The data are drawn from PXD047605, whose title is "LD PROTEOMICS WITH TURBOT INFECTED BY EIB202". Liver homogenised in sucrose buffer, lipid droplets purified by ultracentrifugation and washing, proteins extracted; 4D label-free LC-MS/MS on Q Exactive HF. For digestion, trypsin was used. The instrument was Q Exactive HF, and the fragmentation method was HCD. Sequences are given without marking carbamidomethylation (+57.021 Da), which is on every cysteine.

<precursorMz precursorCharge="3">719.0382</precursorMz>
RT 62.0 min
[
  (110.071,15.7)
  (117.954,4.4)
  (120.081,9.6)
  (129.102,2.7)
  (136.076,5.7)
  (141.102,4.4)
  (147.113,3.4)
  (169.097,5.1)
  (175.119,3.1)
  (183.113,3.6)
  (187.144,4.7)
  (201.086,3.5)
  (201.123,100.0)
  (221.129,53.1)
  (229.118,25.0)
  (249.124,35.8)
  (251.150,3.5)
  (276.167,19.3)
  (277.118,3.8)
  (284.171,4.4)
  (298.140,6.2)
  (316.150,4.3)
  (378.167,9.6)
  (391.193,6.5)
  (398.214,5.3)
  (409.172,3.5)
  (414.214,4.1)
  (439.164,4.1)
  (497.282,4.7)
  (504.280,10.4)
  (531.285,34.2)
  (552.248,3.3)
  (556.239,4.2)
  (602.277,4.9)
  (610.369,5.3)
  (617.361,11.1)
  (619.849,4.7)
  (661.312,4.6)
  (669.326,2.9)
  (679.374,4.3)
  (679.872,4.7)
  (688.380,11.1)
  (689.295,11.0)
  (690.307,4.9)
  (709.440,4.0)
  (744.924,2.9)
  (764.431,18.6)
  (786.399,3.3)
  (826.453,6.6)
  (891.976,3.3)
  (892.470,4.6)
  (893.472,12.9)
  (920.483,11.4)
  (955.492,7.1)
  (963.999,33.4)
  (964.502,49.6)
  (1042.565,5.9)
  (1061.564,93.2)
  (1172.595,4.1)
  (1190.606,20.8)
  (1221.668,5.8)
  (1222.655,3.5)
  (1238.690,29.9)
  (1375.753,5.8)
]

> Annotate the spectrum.
mz,ion
147.11,y1 +K
284.17,y2 +H
398.21,y3 +N
497.28,y4 +V
610.37,y5 +L
709.44,y6 +V
1042.57,y9 +GFE
1238.69,y11 +PV
619.85,y11++
1375.75,y12 +H
688.38,y12++
744.92,y13++ +I
826.45,y14++ +Y
891.98,y15++ +M
920.48,y16++ +G
964.00,y17++ +S
229.12,b2 +DL
316.15,b3 +S
129.10,y1-H2O
1221.67,y11-NH3
679.37,y12-H2O++
679.87,y12-NH3++
955.49,y17-NH3++
298.14,b3-H2O
201.12,a2
249.12,internal FE-CO
251.15,internal IH
277.12,internal FE
414.21,internal YIH
439.16,internal SGMY
110.07,imm. H
120.08,imm. F
136.08,imm. Y
892.47,y15++ isotope
964.50,y17++ isotope

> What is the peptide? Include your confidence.
1. DLSGMYIHPVGFEVLVNHK - confident

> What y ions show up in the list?
y1, y2, y3, y4, y5, y6, y9, y11, y12, y13, y14, y15, y16 and y17.

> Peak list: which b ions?
b2 and b3.

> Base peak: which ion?
The peak at m/z 201.123 belongs to a2, i.e. the first 2 residues (DL), charge 1+, minus CO.